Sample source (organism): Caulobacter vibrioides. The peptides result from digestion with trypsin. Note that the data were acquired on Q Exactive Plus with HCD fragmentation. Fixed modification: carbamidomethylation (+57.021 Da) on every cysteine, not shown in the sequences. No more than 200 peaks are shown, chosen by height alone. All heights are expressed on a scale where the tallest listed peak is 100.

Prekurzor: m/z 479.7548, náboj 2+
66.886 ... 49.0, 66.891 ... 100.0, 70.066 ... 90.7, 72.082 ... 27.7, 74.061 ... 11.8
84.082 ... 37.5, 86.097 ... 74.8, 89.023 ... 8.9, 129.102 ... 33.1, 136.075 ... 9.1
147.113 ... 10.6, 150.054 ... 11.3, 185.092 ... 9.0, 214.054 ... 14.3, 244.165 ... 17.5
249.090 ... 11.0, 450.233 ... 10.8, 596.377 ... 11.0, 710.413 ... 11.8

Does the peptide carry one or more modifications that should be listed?
Yes, it bears oxidation on M2.

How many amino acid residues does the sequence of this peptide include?
Residue count: 9.

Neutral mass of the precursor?
957.495 Da, found by subtracting 1.00728 from the m/z and multiplying the difference by 2.

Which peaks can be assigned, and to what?
70.07: imm(P)
74.06: a1
84.08: imm(K-NH3)
86.10: imm(L/I)
129.10: y1-H2O
147.11: y1
185.09: b2-CH4SO
244.17: y2
249.09: b2
596.38: y6
710.41: y7

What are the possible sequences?
TM[+15.9949]NPIAAPK, probability 99%

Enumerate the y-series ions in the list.
y1, y2, y6 and y7.

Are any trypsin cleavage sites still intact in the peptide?
There are none.

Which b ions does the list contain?
b2.

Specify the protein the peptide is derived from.
Biotin carboxyl carrier protein of acetyl-CoA carboxylase (CCNA_01960, A0A0H3C9I8), residues 137 to 145.